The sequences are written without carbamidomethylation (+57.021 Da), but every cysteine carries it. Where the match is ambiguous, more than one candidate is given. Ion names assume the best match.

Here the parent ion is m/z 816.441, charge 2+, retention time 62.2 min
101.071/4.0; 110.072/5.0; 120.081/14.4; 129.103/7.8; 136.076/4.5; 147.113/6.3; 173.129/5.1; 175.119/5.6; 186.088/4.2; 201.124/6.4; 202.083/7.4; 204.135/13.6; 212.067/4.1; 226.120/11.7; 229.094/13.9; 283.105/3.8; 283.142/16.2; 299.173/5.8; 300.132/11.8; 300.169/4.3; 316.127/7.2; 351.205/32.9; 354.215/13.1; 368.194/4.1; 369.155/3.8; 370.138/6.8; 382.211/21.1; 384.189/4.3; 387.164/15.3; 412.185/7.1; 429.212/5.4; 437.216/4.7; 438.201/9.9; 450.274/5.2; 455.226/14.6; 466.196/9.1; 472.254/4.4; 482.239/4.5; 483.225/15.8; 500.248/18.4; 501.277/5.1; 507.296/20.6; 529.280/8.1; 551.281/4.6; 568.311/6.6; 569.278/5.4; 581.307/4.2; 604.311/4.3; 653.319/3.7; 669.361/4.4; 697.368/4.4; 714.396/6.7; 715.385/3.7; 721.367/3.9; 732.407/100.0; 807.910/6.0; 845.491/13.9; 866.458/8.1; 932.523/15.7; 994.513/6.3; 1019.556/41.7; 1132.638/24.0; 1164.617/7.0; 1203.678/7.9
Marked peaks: 147.113 y1 +K, 204.135 y2 +G, 351.205 y3 +F, 450.274 y4 +V, 507.296 y5 +G, 732.407 y7 +PQ, 845.491 y8 +L, 932.523 y9 +S, 1019.556 y10 +S, 1132.638 y11 +L, 1203.678 y12 +A, 201.124 b2 +LS, 429.212 b4 +NN, 500.248 b5 +A, 129.103 y1-H2O, 715.385 y7-NH3, 501.277 y10-H2O²⁺, 412.185 b4-NH3, 482.239 b5-H2O, 483.225 b5-NH3, 173.129 a2, 472.254 a5, 186.088 NA internal, 202.083 SN internal, 226.120 PQ internal, 229.094 NN internal, 283.142 PQG internal, 299.173 NAL internal, 300.132 NNA internal, 316.127 SNN internal, 382.211 PQGV internal, 387.164 SNNA internal, 529.280 PQGVF internal, 101.071 immonium Q, 120.081 immonium F
Best hit: LSNNALSSLPQGVFGK
Conf.: 99%
PTMs: none; Molecular formula: C72H118N20O23; Theoretical neutral mass: 1630.8679 Da; Explained intensity: 75%; Bonds covered: 12 of 15; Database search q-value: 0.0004; Protein match: Carboxypeptidase N subunit 2 (CPN2, A0A6J2CIZ2); Species: Zalophus californianus; Neutral mass: 1630.867 Da; Order taken from the database: L1-S2, P10-Q11

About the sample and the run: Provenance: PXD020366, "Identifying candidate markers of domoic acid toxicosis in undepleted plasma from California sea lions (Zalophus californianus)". The analysed material came from Zalophus californianus. Conditions of this sample: material: plasma, undepleted. Peptides were produced with trypsin as the protease. The instrument used was Orbitrap Fusion Lumos.